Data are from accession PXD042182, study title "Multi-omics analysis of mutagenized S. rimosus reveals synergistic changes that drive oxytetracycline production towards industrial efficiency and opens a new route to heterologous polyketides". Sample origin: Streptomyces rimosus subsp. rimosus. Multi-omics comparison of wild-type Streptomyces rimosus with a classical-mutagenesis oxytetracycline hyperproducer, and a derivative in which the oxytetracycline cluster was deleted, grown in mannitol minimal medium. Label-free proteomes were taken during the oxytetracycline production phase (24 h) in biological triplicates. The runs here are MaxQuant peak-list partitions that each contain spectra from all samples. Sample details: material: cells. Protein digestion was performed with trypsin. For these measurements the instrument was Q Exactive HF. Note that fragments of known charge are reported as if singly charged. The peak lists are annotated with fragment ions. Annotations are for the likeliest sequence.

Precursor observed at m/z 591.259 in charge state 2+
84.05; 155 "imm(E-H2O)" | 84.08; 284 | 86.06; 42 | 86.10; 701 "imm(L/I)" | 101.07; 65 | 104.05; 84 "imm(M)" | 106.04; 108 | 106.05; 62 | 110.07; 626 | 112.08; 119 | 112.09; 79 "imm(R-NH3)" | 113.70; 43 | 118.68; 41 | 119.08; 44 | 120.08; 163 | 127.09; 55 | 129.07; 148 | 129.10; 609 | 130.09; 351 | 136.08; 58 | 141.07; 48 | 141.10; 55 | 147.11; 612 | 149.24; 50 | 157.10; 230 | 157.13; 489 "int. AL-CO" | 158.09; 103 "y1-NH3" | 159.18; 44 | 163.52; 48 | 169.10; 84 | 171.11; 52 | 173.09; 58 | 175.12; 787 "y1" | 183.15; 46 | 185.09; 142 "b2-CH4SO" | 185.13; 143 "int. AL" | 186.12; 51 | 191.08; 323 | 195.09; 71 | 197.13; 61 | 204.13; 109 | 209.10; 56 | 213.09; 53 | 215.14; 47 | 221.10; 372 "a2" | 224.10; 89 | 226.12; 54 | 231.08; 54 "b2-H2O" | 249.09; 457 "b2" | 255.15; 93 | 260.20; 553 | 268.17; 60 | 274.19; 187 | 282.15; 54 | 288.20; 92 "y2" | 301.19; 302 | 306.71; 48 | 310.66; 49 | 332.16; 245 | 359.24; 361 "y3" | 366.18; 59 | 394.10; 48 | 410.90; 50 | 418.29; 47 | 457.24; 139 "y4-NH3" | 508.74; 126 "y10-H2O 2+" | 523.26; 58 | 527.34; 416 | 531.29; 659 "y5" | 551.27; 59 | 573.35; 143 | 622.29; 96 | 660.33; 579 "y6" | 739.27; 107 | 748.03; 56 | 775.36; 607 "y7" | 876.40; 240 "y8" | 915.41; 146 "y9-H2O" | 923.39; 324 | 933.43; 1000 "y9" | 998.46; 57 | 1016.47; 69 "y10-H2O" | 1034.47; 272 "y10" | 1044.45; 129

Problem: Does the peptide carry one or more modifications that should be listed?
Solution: Yes, this peptide has oxidation on M1.

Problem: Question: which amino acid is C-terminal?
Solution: R (arginine).

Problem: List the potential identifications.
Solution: M[Oxidation]TGTDEGDALR (confidence 99%)